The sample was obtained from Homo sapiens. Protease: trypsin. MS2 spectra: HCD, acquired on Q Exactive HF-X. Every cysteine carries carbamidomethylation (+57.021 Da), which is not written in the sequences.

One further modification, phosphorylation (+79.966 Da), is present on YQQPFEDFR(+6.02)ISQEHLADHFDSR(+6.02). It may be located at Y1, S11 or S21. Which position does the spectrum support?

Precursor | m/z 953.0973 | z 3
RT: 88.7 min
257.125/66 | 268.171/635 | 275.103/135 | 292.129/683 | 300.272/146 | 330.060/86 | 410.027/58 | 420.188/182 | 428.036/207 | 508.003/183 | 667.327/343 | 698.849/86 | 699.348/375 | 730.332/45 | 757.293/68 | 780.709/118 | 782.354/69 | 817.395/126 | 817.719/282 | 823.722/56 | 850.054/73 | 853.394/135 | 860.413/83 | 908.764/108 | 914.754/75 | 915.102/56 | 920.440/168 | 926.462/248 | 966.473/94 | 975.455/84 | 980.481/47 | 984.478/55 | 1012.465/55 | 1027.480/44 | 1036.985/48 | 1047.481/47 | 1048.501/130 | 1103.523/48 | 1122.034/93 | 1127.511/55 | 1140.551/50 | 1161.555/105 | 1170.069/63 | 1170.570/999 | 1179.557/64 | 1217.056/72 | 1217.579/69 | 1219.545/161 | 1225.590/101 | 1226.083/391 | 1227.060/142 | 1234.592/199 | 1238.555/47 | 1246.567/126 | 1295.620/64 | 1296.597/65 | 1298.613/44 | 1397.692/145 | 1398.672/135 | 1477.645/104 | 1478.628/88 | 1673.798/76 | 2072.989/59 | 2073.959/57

The site of modification is S11; the peptide is YQQPFEDFR(+6.02)IS(+79.97)QEHLADHFDSR(+6.02). What is seen for b2 at 292.129, b3 at 420.188 and y19(2+) at 1219.545 fits S11 and does not fit Y1. Putting the modification on S11 matches y2 at 268.171, y5 at 667.327 and y7 at 853.394; putting it on S21 does not.

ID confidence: confident, 99%
Explained peaks: 268.171: y2 +SR(+6.02), 667.327: y5 +HFD, 782.354: y6 +D, 853.394: y7 +A, 966.473: y8 +L, 1103.523: y9 +H, 975.455: y15(2+), 1219.545: y19(2+), 292.129: b2 +YQ, 420.188: b3 +Q, 1217.579: b9, 257.125: y4-NH3(2+), 926.462: y15-H3PO4(2+), 1048.501: y17-H3PO4(2+), 1122.034: y18-H3PO4(2+), 1170.570: y19-H3PO4(2+), 1234.592: y20-H3PO4(2+), 1298.613: y21-H3PO4(2+), 275.103: b2-NH3, 1246.567: b20-H3PO4(2+), 920.440: precursor-H3PO4(3+)